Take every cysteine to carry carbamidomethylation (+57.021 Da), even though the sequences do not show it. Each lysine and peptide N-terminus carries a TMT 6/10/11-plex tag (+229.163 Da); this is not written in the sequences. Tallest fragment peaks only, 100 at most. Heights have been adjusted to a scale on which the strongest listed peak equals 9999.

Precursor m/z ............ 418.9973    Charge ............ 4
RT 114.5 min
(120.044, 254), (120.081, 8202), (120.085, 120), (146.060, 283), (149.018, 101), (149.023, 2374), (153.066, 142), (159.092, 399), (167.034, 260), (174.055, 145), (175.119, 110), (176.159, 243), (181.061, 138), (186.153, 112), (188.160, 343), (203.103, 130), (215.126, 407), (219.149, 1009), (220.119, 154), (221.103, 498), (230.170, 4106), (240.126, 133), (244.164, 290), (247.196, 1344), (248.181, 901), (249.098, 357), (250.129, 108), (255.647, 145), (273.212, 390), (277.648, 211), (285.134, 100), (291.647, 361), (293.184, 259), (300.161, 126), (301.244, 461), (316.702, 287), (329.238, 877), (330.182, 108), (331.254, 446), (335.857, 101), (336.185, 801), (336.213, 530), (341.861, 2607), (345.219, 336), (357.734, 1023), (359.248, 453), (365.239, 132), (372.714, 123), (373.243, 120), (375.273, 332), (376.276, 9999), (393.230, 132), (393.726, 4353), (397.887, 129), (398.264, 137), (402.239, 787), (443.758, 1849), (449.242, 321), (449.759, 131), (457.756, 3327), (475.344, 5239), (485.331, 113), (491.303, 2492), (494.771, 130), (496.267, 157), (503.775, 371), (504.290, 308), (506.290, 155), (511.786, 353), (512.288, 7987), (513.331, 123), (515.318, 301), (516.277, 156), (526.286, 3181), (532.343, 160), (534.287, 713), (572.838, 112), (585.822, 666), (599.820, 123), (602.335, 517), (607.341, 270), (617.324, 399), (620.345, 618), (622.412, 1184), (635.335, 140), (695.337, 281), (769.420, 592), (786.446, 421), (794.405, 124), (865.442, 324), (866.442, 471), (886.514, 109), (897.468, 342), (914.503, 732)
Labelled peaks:
y1: 376.276
y2: 475.344
y3: 622.412
b1: 329.238
b2: 515.318
b3++: 336.213
b4: 786.446
b4++: 393.726
b5: 914.503
b5++: 457.756
b6++: 526.286
b7++: 599.820
y1-NH3: 359.248
b4-NH3: 769.420
b5-NH3++: 449.242
a1: 301.244
a5: 886.514
int HF: 285.134
Imm-F: 120.081
Imm-W: 159.092
intact tag: 230.170
Call: VWRDQHFVK
Confidence: 0.99
Mods: only the fixed ones; Formula: C73[13C]8H123N19[15N]2O17; Precursor mass error: -0.8 ppm; Matched intensity: 54%; Bonds covered: 8 of 8; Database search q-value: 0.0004; From protein: Transferrin receptor protein 1 (TFRC, P02786); Location: 181-189; Taxon: Homo sapiens; Residues the ladder does not order: none

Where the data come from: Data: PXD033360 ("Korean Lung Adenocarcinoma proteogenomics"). In terms of species, the sample is from Homo sapiens. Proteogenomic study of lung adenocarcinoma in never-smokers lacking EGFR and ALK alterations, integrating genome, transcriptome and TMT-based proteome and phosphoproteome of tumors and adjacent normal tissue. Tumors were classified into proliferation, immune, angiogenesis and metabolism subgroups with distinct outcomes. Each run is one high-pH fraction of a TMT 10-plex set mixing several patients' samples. For digestion, trypsin was used. Fragment spectra were generated by HCD and measured on Q Exactive.